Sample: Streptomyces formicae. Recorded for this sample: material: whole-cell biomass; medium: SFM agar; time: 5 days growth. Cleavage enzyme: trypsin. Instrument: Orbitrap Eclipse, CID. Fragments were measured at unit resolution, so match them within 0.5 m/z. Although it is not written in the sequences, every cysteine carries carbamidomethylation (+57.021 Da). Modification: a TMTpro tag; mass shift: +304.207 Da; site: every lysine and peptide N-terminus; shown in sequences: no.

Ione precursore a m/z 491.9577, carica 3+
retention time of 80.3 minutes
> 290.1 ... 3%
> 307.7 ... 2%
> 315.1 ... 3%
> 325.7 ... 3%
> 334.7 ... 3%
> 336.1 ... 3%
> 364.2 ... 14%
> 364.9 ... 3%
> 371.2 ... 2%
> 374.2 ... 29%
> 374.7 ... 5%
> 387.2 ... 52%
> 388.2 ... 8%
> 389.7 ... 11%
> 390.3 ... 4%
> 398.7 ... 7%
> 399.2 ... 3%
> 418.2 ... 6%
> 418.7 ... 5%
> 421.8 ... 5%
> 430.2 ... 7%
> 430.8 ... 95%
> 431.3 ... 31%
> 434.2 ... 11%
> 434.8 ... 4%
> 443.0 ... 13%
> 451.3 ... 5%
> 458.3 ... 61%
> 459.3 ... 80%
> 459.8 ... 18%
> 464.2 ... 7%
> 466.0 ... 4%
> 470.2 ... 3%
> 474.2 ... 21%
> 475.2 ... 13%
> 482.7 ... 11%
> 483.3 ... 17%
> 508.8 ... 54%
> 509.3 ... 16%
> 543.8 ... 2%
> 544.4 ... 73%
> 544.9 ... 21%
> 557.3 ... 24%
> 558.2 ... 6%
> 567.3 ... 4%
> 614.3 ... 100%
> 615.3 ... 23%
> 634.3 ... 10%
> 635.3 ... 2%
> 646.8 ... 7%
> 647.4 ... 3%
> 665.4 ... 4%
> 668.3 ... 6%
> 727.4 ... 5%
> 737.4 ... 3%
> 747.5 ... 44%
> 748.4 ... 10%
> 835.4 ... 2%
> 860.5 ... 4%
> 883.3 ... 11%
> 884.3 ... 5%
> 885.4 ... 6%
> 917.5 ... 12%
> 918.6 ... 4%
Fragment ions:
  290.1 y2
  387.2 y3
  458.3 y4
  557.3 y5
  614.3 y6
  727.4 y7
  364.2 y7^2
  634.3 b3
  747.5 b4
  374.2 b4^2
  860.5 b5
  430.8 b5^2
  917.5 b6
  459.3 b6^2
  508.8 b7^2
  544.4 b8^2
  388.2 y3 M+1
  558.2 y5 M+1
  615.3 y6 M+1
  635.3 b3 M+1
  748.4 b4 M+1
  918.6 b6 M+1
Best match: VTELLGVAPDR - confident, 99%
Mods: only the fixed ones
Theoretical neutral mass: 1472.8523 Da
Error: -0.7 ppm
Matched intensity: 69%
Taxon: Streptomyces formicae
Precursor neutral mass: 1472.851 Da